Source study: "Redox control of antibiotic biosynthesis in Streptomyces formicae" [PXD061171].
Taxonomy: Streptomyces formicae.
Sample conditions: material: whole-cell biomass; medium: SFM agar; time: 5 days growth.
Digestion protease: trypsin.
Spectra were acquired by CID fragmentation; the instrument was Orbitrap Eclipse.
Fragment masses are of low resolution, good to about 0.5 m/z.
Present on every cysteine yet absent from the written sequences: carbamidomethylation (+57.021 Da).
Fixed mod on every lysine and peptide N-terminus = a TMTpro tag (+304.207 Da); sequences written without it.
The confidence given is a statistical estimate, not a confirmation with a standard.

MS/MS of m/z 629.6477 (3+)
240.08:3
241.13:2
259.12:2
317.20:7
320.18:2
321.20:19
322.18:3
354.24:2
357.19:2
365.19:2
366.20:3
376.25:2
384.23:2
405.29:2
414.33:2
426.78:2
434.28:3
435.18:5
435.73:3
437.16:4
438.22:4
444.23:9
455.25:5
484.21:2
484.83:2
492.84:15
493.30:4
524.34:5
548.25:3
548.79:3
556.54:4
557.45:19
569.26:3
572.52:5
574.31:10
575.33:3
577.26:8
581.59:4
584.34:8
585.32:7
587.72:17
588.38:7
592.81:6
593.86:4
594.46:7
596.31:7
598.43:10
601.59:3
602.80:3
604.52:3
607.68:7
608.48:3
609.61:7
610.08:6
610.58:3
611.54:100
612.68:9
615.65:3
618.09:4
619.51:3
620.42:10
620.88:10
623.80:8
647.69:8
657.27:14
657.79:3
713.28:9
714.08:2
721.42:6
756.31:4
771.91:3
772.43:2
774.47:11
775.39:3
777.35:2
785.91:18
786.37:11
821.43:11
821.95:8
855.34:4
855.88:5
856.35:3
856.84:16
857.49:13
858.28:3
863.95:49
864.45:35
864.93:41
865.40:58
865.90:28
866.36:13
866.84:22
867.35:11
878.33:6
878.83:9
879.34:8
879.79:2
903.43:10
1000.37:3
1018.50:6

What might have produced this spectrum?
1. AHAERDEAEQEAAR	confident

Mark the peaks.
317.20 y3, 574.31 y5, 774.47 y7, 903.43 y8, 1018.50 y9, 587.72 y10++, 376.25 b1, 584.34 b3, 713.28 b4, 492.84 b6++, 557.45 b7++, 657.27 b9++, 785.91 b11++, 821.43 b12++, 856.84 b13++, 575.33 y5 iso1, 775.39 y7 iso1

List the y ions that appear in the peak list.
y3, y5, y7, y8, y9 and y10.